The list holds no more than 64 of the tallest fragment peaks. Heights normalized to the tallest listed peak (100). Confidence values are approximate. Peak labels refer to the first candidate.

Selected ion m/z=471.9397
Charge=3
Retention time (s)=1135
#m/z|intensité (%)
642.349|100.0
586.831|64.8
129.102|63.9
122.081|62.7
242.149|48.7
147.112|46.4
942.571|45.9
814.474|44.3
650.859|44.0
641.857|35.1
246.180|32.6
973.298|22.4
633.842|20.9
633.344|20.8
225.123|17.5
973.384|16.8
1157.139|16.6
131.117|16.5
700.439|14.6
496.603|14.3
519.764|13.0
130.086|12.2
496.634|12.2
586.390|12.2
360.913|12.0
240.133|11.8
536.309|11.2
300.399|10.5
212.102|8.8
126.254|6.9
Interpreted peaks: y1 at 147.112 | y2 at 246.180 | y5 at 586.390 | y7 at 814.474 | y8 at 942.571 | y9²⁺ at 536.309 | y10²⁺ at 586.831 | y11²⁺ at 650.859 | b2 at 242.149 | y1-H2O at 129.102 | y1-NH3 at 130.086 | y11-H2O²⁺ at 641.857 | y11-NH3²⁺ at 642.349 | b2-NH3 at 225.123 | b9-NH3²⁺ at 519.764
Call: IQTEKNNINLVK
Assignment confidence: 0.99
Chemical formula: C61H108N18O20
Precursor error: -1.0 ppm
Intensity explained: 69%
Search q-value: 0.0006
Species: Spironucleus salmonicida
Precursor neutral mass: 1412.797 Da
Stretches of unproven order: I8-L10

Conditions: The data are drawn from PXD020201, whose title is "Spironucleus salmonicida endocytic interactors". The sample was sourced from Spironucleus salmonicida. Native anti-HA co-immunoprecipitation from wild-type and HA-CHC transgenic S. salmonicida trophozoites without cross-linking; SDS-PAGE, Instant blue staining, in-gel trypsin digestion; label-free LC-MS/MS on Orbitrap Fusion Lumos; Scaffold spectral-count filtering. Sample conditions: extract: native anti-HA co-immunoprecipitation eluate. Enzyme used for proteolysis: trypsin. Spectra were acquired on Orbitrap Fusion Lumos.